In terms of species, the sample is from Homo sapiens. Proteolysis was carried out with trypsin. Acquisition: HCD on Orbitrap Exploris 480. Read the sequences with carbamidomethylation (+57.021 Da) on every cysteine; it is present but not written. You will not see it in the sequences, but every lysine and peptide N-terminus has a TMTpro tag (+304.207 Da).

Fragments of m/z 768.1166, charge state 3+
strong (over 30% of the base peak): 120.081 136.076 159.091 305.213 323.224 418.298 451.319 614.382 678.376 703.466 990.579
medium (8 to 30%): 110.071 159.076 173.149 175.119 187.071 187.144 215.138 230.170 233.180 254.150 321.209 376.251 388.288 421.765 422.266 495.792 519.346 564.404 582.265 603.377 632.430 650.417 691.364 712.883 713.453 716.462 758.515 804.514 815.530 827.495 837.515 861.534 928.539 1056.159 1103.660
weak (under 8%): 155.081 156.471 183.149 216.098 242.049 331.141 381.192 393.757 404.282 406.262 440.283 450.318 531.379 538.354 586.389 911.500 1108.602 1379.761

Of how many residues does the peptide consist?
Residues: 16.

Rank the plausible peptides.
TILATGELGTLTNVYK - 99%

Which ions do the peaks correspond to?
mz,ion
136.076,imm(Y)
159.076,int(TG)
187.071,int(GE)
187.144,int(TL-CO)
215.138,int(TL)
216.098,int(TN)
305.213,tag ion
406.262,b1
451.319,y1
519.346,b2
614.382,y2
632.430,b3
703.466,b4
713.453,y3
804.514,b5
827.495,y4
861.534,b6
928.539,y5
990.579,b7
1103.660,b8